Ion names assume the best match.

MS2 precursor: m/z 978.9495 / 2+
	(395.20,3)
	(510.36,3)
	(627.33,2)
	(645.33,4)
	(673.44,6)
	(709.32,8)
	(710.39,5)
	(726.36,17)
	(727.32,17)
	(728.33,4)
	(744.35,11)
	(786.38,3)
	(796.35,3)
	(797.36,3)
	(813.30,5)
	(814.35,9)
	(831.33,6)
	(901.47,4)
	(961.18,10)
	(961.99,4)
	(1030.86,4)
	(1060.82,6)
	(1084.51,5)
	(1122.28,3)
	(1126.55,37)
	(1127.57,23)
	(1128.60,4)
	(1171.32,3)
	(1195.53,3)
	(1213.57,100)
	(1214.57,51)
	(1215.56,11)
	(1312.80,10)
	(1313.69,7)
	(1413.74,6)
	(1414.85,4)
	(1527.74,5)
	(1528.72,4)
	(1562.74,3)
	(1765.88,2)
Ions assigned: 395.20 (y3), 510.36 (y4), 627.33 (b6-H2O), 645.33 (b6), 673.44 (y5), 726.36 (b7-H2O), 727.32 (b7-NH3), 728.33 (b7-NH3 13C), 744.35 (b7), 786.38 (y6), 813.30 (b8-H2O), 814.35 (b8-NH3), 831.33 (b8), 901.47 (y7), 1126.55 (y9), 1127.57 (y9 13C), 1195.53 (y10-H2O), 1213.57 (y10), 1214.57 (y10 13C), 1312.80 (y11), 1313.69 (y11 13C), 1413.74 (y12), 1414.85 (y12 13C), 1527.74 (y13), 1528.72 (y13 13C), 1562.74 (b14), 1765.88 (b16-NH3)
Call: NSDLNTVSPQDLYDGYR (99%)
Monoisotopic mass: 1955.8861 Da | Matched intensity: 84% | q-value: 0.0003 | Organism: Clostridioides difficile | Observed mass: 1955.884 Da

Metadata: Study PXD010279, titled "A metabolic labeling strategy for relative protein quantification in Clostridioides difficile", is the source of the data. Organism(s): Clostridioides difficile 630. Sample details: strain: 630Δerm; material: cells; extract: cytosolic protein fraction; medium: brain heart infusion (BHI) complex medium; time: late exponential phase; internal standard: 15N-labelled cells grown on 15N-CDCM. Protease: trypsin. The instrument was LTQ Orbitrap Velos, and the fragmentation method was CID. Expect fragment mass errors of up to 0.5 m/z.